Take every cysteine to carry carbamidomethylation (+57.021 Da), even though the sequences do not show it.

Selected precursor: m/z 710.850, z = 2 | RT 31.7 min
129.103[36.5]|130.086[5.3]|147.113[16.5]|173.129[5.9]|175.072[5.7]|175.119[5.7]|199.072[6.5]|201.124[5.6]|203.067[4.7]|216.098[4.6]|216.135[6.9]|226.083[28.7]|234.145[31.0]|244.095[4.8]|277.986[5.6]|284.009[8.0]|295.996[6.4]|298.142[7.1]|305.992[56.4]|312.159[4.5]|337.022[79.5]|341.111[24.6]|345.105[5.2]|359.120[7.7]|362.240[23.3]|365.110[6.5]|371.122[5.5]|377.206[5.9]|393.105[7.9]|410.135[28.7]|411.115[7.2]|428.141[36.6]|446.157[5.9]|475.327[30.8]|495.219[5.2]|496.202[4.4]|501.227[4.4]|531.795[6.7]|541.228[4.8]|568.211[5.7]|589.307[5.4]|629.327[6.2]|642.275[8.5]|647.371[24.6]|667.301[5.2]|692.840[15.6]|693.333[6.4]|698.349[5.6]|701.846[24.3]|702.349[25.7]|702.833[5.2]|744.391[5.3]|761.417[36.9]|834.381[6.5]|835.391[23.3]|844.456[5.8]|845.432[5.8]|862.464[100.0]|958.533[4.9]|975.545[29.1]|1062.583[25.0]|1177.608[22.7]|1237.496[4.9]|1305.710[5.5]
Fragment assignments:
- 147.113: y1+ +K
- 234.145: y2+ +S
- 362.240: y3+ +K
- 475.327: y4+ +L
- 647.371: y6+ +GD
- 761.417: y7+ +N
- 862.464: y8+ +T
- 975.545: y9+ +L
- 1062.583: y10+ +S
- 531.795: y10++
- 1177.608: y11+ +D
- 589.307: y11++
- 244.095: b2+ +EN
- 359.120: b3+ +D
- 446.157: b4+ +S
- 129.103: y1-H2O+
- 130.086: y1-NH3+
- 216.135: y2-H2O+
- 744.391: y7-NH3+
- 844.456: y8-H2O+
- 845.432: y8-NH3+
- 226.083: b2-H2O+
- 341.111: b3-H2O+
- 428.141: b4-H2O+
- 541.228: b5-H2O+
- 642.275: b6-H2O+
- 216.098: a2+
- 701.846: precursor-H2O++
- 173.129: internal SL-CO
- 175.072: internal DS-CO
- 201.124: internal SL
- 203.067: internal DS
- 702.349: precursor-H2O++ isotope
Peptide call: ENDSLTNGDLKSK
How sure: secure
Could also be: n/a
PTMs: none; Chemical formula: C57H97N17O25; Cleavages seen: 10 of 12; Taxon: Homo sapiens; Precursor neutral mass: 1419.685 Da; Residues the ladder does not order: E1-N2, G8-D9

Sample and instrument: Organism(s): Homo sapiens. The fragmentation method was HCD.